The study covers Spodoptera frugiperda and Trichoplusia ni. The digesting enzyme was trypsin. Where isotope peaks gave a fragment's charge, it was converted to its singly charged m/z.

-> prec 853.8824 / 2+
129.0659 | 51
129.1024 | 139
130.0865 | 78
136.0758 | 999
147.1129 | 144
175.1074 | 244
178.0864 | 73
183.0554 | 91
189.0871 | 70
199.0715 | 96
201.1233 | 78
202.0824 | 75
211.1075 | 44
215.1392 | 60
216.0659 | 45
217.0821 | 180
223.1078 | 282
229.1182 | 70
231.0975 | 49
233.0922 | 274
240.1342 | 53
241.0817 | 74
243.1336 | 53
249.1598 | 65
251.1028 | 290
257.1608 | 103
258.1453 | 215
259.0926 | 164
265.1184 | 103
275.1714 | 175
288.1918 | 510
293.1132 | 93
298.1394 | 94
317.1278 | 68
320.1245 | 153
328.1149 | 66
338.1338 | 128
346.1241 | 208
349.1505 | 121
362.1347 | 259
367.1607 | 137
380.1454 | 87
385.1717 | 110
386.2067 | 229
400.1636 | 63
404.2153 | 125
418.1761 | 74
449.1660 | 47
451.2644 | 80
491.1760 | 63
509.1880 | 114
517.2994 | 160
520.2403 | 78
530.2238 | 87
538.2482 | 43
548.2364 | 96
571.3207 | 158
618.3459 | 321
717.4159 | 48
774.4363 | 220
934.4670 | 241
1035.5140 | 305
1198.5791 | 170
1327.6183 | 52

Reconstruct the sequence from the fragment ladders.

From precursor m/z 853.8824 and charge 2+, the neutral mass comes to 1705.750 Da.

y ions: C-terminus first, starting mass water plus a proton (19.018):
y1 147.1129: +128.0951 = K
y2 275.1714: +128.0585 = Q
y3 404.2153: +129.0439 = E
y4 517.2994: +113.0841 = L/I
y5 618.3459: +101.0465 = T
y6 717.4159: +99.0700 = V
y7 774.4363: +57.0204 = G
y8 934.4670: +160.0307 = C(+57.02)
y9 1035.5140: +101.0470 = T
y10 1198.5791: +163.0651 = Y
y11 1327.6183: +129.0392 = E
From the final y ion to the whole peptide (MH+): 379.14 = a gap (residues unknown)

b ions read from the N-terminal end; the starting point is a proton (1.007):
b2 251.1028: +250.0955 = a gap consistent with S + Y
b3 380.1454: +129.0426 = E
b4 509.1880: +129.0426 = E

That gives {250.0955}EEYTC[Carbamidomethyl]GVTLEQK; these steps do not settle the rest. L = Leu or Ile.

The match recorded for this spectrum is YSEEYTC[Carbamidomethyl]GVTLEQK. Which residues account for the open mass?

- YS: calculated 250.095, observed 250.0955
Its calculated mass is 1705.751 Da, and the precursor gives 1705.750.

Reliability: confident
Peaks accounted for: {"y1": 147.1129, "y2": 275.1714, "y3": 404.2153, "y4": 517.2994, "y5": 618.3459, "y6": 717.4159, "y7": 774.4363, "y8": 934.4670, "y9": 1035.5140, "y10": 1198.5791, "y11": 1327.6183, "b2": 251.1028, "b3": 380.1454, "b4": 509.1880, "y1-H2O": 129.1024, "y1-NH3": 130.0865, "y2-H2O": 257.1608, "y2-NH3": 258.1453, "y3-H2O": 386.2067, "b2-H2O": 233.0922, "b3-H2O": 362.1347, "b4-H2O": 491.1760, "a2": 223.1078, "SE-CO internal": 189.0871, "SE-H2O internal": 199.0715, "VT internal": 201.1233, "TL internal": 215.1392, "SE internal": 217.0821, "EE-CO internal": 231.0975, "EE-H2O internal": 241.0817, "LE internal": 243.1336, "EE internal": 259.0926, "YT internal": 265.1184, "EY internal": 293.1132, "C[Carbamidomethyl]GV internal": 317.1278, "SEE-H2O internal": 328.1149, "SEE internal": 346.1241, "TC[Carbamidomethyl]GV internal": 418.1761, "imm Y": 136.0758}